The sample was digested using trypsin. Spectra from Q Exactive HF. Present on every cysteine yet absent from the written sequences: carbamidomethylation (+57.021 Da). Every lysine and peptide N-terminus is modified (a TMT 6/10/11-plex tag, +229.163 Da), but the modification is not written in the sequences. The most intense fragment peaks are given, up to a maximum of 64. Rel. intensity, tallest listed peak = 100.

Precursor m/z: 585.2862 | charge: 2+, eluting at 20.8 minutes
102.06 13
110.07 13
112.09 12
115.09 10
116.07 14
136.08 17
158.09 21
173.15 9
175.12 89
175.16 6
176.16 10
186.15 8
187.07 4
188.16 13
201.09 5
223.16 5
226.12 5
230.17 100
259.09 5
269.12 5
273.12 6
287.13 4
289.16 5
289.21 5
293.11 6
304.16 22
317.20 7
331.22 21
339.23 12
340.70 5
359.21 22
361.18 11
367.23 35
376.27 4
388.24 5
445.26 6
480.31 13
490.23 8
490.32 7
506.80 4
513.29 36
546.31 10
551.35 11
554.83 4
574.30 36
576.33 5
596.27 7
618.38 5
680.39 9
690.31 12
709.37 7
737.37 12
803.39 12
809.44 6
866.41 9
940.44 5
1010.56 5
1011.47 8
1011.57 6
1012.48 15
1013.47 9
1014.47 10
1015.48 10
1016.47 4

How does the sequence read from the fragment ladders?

The neutral mass is 1168.558 Da for the 2+ precursor at m/z 585.2862.

Stepping through the y ions from the C-terminus, beginning from water plus a proton (19.018):
y1 175.12: +156.10 = R
y2 304.16: +129.04 = E
y4 596.27: +292.11 = maybe E + Y; order not shown
Remaining mass between the last y ion and MH+: 573.30 = an unassigned stretch

b series, reading in from the N-terminus, initial value a proton (1.007):
b1 317.20: +316.19 = S with the terminal +229.16
b2 388.24: +71.04 = A
b3 445.26: +57.02 = G
b4 574.30: +129.04 = E
b5 737.37: +163.07 = Y
b6 866.41: +129.04 = E
Subtracting water and the last b ion from MH+: 285.14 = maybe E + R, or V + W; order not shown

With a calculated mass of 1168.556 Da, SAGEYEER is the matched peptide.

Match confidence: almost certain
What each peak is:
  102.06 imm. E
  112.09 imm. R-NH3
  136.08 imm. Y
  158.09 y1-NH3
  175.12 y1
  230.17 tag ion
  287.13 y2-NH3
  289.21 a1
  304.16 y2
  317.20 b1
  388.24 b2
  445.26 b3
  546.31 a4
  574.30 b4
  596.27 y4
  709.37 a5
  737.37 b5
  866.41 b6
Probable co-eluting peptide: HIAEEADR, charge 2, m/z 585.31; its peaks: y3 361.18, b2 480.31, y4 490.23, b3 551.35, b4 680.39, y6 690.31, y7 803.39, b5 809.44